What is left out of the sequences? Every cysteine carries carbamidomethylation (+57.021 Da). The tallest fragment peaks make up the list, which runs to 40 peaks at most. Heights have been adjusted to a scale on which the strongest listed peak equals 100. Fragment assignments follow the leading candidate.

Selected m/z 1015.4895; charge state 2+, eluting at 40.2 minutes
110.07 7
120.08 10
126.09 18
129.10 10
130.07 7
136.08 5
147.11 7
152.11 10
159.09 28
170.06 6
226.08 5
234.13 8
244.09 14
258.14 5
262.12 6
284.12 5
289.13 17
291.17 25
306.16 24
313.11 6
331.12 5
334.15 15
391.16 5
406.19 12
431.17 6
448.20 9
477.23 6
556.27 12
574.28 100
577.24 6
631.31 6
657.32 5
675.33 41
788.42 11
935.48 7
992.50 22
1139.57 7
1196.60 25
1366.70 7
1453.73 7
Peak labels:
120.08  imm(F)
126.09  imm(K(ac)-NH3)
129.10  y1-H2O
147.11  y1
159.09  imm(W)
226.08  int(NE-H2O)
234.13  int(FN-CO)
244.09  int(NE)
258.14  int(SK(ac))
262.12  int(FN)
284.12  int(PAD)
291.17  y3
306.16  a2
313.11  int(NES-H2O)
331.12  int(NES)
334.15  b2
391.16  int(FNE)
406.19  y4
431.17  b3-NH3
448.20  b3
477.23  y5
556.27  y6-H2O
574.28  y6
577.24  b4
657.32  y7-H2O
675.33  y7
788.42  y8
935.48  y9
992.50  y10
1139.57  y11
1196.60  y12
1366.70  y13
1453.73  y14
Putative IDs: {"WFNESK(ac)GFGFITPADGSK": 0.90}
Chemical formula: C95H132N22O28
Calculated monoisotopic mass: 2028.9581 Da
Share of listed intensity explained: 89%
Cleavages seen: 15 of 17
Measured neutral mass: 2028.964 Da

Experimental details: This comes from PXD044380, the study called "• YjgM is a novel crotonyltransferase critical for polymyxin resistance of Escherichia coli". The sample originates from Escherichia coli. The study asks whether lysine crotonylation occurs in Escherichia coli and how the crotonyltransferase YjgM affects polymyxin resistance through crotonylation of PmrA. Crotonylated peptides were enriched from whole-cell protein digests and analysed by LC-MS/MS. Only one wild-type run is deposited here. Experimental condition: material: whole-cell protein; genotype: wild type; extract: crotonyl-lysine peptide enrichment. For digestion, trypsin was used. Instrument and fragmentation method: Q Exactive, HCD.